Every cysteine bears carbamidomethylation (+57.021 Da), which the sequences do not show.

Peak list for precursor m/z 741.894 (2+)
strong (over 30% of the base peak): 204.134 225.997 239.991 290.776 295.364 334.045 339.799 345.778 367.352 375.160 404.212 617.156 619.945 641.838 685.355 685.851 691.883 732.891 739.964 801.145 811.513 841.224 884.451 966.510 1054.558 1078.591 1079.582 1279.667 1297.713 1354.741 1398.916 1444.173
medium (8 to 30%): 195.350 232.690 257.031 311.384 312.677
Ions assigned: 204.134 [y2 +GK]; 404.212 [y4 +AE]; 884.451 [y8]; 1054.558 [y10 +AV]; 641.838 [y11(2+) +K(+100.02)]; 685.355 [y12(2+) +S]; 1079.582 [b9]; 1279.667 [b11 +AE]; 732.891 [precursor-18(2+)]; 685.851 [y12(2+) isotope]
Interpretation: ISK(+100.02)AVHETIAEGK (prob. 99%)
PTMs: succinylation on K3
Cleavages seen: 6 of 12
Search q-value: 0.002
Protein match: Isocitrate dehydrogenase [NAD] subunit 1, mitochondrial (IDH1, P28834)
Residues: 322-334

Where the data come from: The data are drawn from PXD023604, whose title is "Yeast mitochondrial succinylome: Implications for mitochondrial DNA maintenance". Biological source: Saccharomyces cerevisiae. Conditions of this sample: material: mitochondria (mitoplasts); genotype: wild type; extract: anti-succinyllysine enrichment. Cleavage enzyme: trypsin. Acquired on LTQ Orbitrap Elite with HCD.